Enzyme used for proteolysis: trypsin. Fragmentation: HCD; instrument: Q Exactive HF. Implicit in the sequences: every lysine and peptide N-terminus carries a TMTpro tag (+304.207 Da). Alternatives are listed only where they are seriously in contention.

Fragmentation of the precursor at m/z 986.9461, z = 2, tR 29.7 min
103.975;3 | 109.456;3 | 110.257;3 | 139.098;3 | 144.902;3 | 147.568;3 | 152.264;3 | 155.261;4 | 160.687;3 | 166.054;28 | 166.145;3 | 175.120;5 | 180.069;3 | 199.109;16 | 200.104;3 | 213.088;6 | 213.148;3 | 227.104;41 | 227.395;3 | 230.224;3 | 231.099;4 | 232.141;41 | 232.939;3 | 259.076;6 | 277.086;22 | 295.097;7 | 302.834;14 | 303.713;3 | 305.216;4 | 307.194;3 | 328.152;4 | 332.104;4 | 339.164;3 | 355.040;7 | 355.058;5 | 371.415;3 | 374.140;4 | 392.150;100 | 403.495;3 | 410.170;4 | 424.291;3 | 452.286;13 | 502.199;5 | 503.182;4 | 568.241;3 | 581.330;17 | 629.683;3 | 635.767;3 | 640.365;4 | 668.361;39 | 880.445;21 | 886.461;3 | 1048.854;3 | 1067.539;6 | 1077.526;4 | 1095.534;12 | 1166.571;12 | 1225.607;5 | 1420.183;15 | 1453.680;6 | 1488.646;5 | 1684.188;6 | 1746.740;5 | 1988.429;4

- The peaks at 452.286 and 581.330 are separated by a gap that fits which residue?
  The step is 129.044; glutamate (E) has residue mass 129.043 and matches it.

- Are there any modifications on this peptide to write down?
  Yes, the peptide carries oxidation on M15.

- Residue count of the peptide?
  The peptide has 15 residues.

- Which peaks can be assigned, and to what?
  y1 = 166.05, y2 = 295.10, y3 = 392.15, b1 = 452.29, b2 = 581.33, b3 = 668.36, b5 = 880.45, b7 = 1095.53, b8 = 1166.57, b11 = 1453.68, y2-CH4SO = 231.10, y2-H2O = 277.09, y3-CH4SO = 328.15, y3-H2O = 374.14, y4-H2O = 502.20, y4-NH3 = 503.18, b7-H2O = 1077.53, a1 = 424.29, a3 = 640.37, a7 = 1067.54, int(PE-CO) = 199.11, int(QA) = 200.10, int(PD) = 213.09, int(PE) = 227.10, cleaved tag = 305.22

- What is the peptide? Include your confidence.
  FESPDSQASAEQPEM[Oxidation] (almost certain)

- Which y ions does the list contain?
  y1, y2 and y3.

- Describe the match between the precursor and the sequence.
  That is an error of +4.3 ppm, since the calculated m/z is 986.9419.

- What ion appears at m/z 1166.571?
  mz=1166.571; ion=b8; description=the first 8 residues (FESPDSQA), charge 1+